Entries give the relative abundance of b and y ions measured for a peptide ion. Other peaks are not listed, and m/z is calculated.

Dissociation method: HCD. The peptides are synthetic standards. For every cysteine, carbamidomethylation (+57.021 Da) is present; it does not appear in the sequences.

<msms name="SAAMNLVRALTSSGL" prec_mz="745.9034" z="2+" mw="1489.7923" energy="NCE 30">
<mz_values>132.102 159.076 189.123 230.114 276.155 361.154 363.187 422.229 457.747 464.235 564.813 588.281 666.869 804.457 843.451 903.526 914.488 1016.610 1027.572 1128.619 1130.653 1215.651 1302.683 1332.730 1359.705</mz_values>
<intensity_values>400 549 599 999 470 80 310 130 240 280 70 200 70 420 230 619 330 270 729 480 679 200 90 120 100</intensity_values>
<annotation>"y(1)" "b(2)" "y(2)" "b(3)" "y(3)" "b(4)" "y(4)" "b(8)^2" "b(9)^2" "y(5)" "b(11)^2" "b(6)" "y(13)^2" "y(8)" "b(8)" "y(9)" "b(9)" "y(10)" "b(10)" "b(11)" "y(11)" "b(12)" "b(13)" "y(13)" "b(14)"</annotation>
</msms>

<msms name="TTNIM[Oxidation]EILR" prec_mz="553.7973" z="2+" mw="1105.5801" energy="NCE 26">
<mz_values>203.103 288.203 317.146 395.728 401.287 430.230 452.750 503.273 530.330 577.265 677.365 706.308 790.449 819.392 904.492 932.476 1005.540</mz_values>
<intensity_values>400 130 170 60 80 100 290 180 210 40 729 20 360 30 999 10 40</intensity_values>
<annotation>"b(2)" "y(2)" "b(3)" "y(6)^2" "y(3)" "b(4)" "y(7)^2" "y(8)^2" "y(4)" "b(5)" "y(5)" "b(6)" "y(6)" "b(7)" "y(7)" "b(8)" "y(8)"</annotation>
</msms>

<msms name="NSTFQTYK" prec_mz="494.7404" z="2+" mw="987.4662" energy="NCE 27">
<mz_values>147.113 202.082 310.176 343.679 411.224 437.719 539.282 686.351 787.398 874.430</mz_values>
<intensity_values>368 368 158 105 315 105 263 999 894 315</intensity_values>
<annotation>"y(1)" "b(2)" "y(2)" "y(5)^2" "y(3)" "y(7)^2" "y(4)" "y(5)" "y(6)" "y(7)"</annotation>
</msms>

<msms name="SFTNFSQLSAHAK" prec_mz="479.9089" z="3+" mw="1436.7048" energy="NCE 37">
<mz_values>147.113 218.150 235.108 355.209 426.246 450.198 513.278 597.267 626.362 754.421 841.453 988.521</mz_values>
<intensity_values>320 320 539 789 320 80 999 80 579 110 500 330</intensity_values>
<annotation>"y(1)" "y(2)" "b(2)" "y(3)" "y(4)" "b(4)" "y(5)" "b(5)" "y(6)" "y(7)" "y(8)" "y(9)"</annotation>
</msms>

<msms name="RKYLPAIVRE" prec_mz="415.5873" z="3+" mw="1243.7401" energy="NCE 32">
<mz_values>224.637 281.179 285.203 294.179 304.162 329.705 342.706 365.224 403.230 448.267 516.314 561.351 587.351 684.404 729.441</mz_values>
<intensity_values>30 90 60 10 50 50 410 80 350 220 709 420 999 929 80</intensity_values>
<annotation>"b(3)^2" "b(4)^2" "b(2)" "y(5)^2" "y(2)" "b(5)^2" "y(6)^2" "b(6)^2" "y(3)" "b(3)" "y(4)" "b(4)" "y(5)" "y(6)" "b(6)"</annotation>
</msms>

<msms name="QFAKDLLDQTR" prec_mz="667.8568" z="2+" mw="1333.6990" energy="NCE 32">
<mz_values>175.119 276.134 276.167 347.171 404.225 494.775 519.252 530.293 590.293 603.828 632.336 745.420 860.447 988.542 1059.579 1206.648</mz_values>
<intensity_values>179 205 77 230 487 230 333 179 26 128 435 615 999 410 615 51</intensity_values>
<annotation>"y(1)" "b(2)" "y(2)" "b(3)" "y(3)" "y(8)^2" "y(4)" "y(9)^2" "b(5)" "y(10)^2" "y(5)" "y(6)" "y(7)" "y(8)" "y(9)" "y(10)"</annotation>
</msms>